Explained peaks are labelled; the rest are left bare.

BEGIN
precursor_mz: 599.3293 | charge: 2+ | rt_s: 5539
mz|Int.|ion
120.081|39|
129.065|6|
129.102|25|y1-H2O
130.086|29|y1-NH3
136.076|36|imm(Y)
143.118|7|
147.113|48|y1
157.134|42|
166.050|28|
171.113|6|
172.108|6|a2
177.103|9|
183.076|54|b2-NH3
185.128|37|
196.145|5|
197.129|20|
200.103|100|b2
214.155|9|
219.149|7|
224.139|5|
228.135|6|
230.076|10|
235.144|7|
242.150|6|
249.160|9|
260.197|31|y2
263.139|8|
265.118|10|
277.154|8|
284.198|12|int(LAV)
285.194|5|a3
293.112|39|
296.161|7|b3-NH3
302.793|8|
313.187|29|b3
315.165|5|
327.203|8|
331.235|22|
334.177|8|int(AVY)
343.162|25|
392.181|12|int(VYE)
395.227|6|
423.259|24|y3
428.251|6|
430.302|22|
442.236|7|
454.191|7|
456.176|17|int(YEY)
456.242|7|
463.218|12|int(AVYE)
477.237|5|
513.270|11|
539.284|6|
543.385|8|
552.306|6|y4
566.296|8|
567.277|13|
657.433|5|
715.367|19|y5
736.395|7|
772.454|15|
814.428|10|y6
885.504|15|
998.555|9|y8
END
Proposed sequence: AQLAVYEYLK 99%
Modifications: none | Chemical formula: C57H88N12O16 | Explained intensity: 48% | Bond coverage: 8 of 9 | Source protein: Polyphosphate kinase (ppk, B4EY92) | Protein positions: 675-684 | Measured neutral mass: 1196.644 Da | Residues the ladder does not order: A1-Q2
Probably mixed in: LAQLDNIVAIK (2+, m/z 599.36): b2 = 185.128, y3 = 331.235, y4 = 430.302, y5 = 543.385, y6 = 657.433, y7 = 772.454

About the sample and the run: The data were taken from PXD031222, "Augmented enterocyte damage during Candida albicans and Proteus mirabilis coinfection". Organisms in this study: Candida albicans and Proteus mirabilis HI4320. Digestion was done with trypsin. The instrument used was Q Exactive HF.